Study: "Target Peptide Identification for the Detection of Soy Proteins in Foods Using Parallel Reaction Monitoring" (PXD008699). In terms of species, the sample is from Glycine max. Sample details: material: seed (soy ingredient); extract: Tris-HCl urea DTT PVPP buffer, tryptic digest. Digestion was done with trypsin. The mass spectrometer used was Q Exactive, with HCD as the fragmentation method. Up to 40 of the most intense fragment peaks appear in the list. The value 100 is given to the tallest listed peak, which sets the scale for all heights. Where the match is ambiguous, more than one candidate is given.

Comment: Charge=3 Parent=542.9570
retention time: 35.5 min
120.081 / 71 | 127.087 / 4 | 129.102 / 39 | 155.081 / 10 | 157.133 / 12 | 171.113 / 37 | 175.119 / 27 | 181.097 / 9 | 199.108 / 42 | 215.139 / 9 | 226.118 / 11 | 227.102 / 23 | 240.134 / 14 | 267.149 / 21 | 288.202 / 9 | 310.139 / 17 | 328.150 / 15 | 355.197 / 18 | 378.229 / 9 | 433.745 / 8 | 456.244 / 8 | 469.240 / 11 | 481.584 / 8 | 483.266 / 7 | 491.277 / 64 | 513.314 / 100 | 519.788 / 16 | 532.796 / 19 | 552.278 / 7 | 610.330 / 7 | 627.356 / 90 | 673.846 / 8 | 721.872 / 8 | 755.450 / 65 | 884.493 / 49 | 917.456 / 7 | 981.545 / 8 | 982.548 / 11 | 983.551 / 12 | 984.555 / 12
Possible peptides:
1. AIPSEVLAH[Carbamidomethyl]SYNLR (0.35)
2. another sequence or form (0.65)
Peak assignments:
* 157.133 = a2
* 175.119 = y1
* 288.202 = y2
* 481.584 = y12^3
* 721.872 = y12^2
* 917.456 = y7